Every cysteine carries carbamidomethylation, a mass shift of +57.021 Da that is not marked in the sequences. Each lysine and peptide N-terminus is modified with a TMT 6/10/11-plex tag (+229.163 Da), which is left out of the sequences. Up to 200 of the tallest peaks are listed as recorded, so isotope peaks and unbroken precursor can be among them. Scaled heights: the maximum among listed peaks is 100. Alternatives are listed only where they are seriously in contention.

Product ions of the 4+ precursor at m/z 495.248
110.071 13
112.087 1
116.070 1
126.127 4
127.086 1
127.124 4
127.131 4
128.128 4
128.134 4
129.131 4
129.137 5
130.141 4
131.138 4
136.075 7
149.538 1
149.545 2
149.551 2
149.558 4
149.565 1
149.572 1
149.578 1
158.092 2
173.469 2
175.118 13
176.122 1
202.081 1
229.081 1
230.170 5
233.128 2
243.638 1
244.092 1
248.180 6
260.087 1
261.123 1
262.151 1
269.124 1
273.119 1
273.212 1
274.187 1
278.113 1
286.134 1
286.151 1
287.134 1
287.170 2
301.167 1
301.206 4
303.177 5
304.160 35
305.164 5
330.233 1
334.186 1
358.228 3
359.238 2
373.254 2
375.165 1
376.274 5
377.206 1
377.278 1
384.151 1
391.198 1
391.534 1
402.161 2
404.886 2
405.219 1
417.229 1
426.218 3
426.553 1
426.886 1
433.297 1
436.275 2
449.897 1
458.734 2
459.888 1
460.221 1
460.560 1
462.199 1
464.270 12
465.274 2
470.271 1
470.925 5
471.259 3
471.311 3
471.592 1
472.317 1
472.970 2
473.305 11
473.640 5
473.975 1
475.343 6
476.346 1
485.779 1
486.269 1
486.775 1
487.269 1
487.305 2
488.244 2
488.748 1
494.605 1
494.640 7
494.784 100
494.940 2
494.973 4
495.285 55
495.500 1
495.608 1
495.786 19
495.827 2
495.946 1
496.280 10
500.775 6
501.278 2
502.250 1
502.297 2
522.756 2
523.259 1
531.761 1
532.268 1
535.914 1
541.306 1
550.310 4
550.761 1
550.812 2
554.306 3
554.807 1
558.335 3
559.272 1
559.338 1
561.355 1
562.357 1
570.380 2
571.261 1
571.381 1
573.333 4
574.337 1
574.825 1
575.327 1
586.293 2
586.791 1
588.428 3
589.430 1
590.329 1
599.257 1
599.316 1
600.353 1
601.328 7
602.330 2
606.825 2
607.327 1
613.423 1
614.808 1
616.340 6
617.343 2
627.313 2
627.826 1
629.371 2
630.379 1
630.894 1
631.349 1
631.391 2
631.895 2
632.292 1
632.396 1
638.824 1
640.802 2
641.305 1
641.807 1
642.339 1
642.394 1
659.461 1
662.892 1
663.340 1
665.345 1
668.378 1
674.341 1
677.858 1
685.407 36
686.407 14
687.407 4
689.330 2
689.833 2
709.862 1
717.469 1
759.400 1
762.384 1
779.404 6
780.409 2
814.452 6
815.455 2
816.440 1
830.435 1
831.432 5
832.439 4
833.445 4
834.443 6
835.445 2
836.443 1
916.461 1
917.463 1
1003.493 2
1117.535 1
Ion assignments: 175.118 (y1), 274.187 (y2), 373.254 (y3), 502.297 (y4), 616.340 (y5), 779.404 (y6), 916.461 (y7), 458.734 (y7^2), 1003.493 (y8), 502.250 (y8^2), 1117.535 (y9), 559.272 (y9^2), 640.802 (y10^2), 689.330 (y11^2), 459.888 (y11^3), 301.206 (b1), 464.270 (b2), 601.328 (b3), 301.167 (b3^2), 488.244 (b6^2), 531.761 (b7^2), 535.914 (b11^3), 158.092 (y1-17), 599.316 (y5-17), 550.761 (y9-17^2), 632.292 (y10-17^2), 522.756 (b7-18^2), 273.212 (a1), 436.275 (a2), 573.333 (a3), 375.165 (int PYN), 462.199 (int PYNS), 599.257 (int PYNSH), 110.071 (H immonium), 112.087 (R-17 immonium), 136.075 (Y immonium), 230.170 (whole tag), 126.127 (reporter ion), 127.124 (reporter ion), 127.131 (reporter ion), 128.128 (reporter ion), 128.134 (reporter ion), 129.131 (reporter ion), 129.137 (reporter ion), 130.141 (reporter ion), 131.138 (reporter ion), 176.122 (y1 iso1), 460.221 (y11^3 iso1), 460.560 (y11^3 iso2), 465.274 (b2 iso1), 488.748 (b6^2 iso1), 523.259 (b7-18^2 iso1), 532.268 (b7^2 iso1), 574.337 (a3 iso1), 602.330 (b3 iso1), 617.343 (y5 iso1), 641.305 (y10^2 iso1), 641.807 (y10^2 iso2), 689.833 (y11^2 iso1), 780.409 (y6 iso1), 917.463 (y7 iso1)
Putative peptide: AYHPYNSHYNEVVR (firm, 99%)
Modifications: only the fixed ones
Molecular formula: C87[13C]4H129N24[15N]O25
Monoisotopic mass: 1976.9696 Da
Matched intensity: 25%
Bond coverage: 13 of 13
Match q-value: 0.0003
Species: Chaetomium thermophilum

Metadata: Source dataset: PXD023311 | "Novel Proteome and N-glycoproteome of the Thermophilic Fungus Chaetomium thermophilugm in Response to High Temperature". Sample organism: Thermochaetoides thermophila. Conditions of this sample: strain: CGMCC 3.17990; material: mycelium; medium: CCM medium; time: 3 days growth; temperature: 30, 50 and 55 °C mixed in one TMT set; fraction: 4. Peptides were produced with trypsin as the protease. The fragmentation method was HCD, and the measurements were made on Q Exactive Plus.